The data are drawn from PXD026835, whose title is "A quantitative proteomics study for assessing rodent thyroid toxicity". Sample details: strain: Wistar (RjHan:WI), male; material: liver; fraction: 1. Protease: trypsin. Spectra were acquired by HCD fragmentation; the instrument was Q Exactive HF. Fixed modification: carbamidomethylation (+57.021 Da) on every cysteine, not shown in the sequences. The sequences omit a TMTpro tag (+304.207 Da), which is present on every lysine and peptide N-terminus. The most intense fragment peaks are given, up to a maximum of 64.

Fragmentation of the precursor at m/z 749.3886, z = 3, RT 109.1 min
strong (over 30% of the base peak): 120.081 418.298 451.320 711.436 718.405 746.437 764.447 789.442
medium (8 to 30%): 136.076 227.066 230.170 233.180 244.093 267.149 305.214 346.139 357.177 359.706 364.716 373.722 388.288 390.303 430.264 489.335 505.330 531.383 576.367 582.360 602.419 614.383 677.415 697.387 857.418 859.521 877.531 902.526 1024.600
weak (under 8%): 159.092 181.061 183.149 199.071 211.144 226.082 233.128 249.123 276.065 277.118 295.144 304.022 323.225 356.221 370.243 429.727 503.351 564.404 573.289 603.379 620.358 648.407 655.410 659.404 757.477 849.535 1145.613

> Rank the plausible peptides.
  IANDAIQDMLCDMK (near certain, 99%)

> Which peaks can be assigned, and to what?
305.214  whole tag
357.177  internal IQD
390.303  a1
418.298  b1
451.320  y1
489.335  b2
582.360  y2
603.379  b3
697.387  y3
718.405  b4
789.442  b5
857.418  y4
902.526  b6
1145.613  b8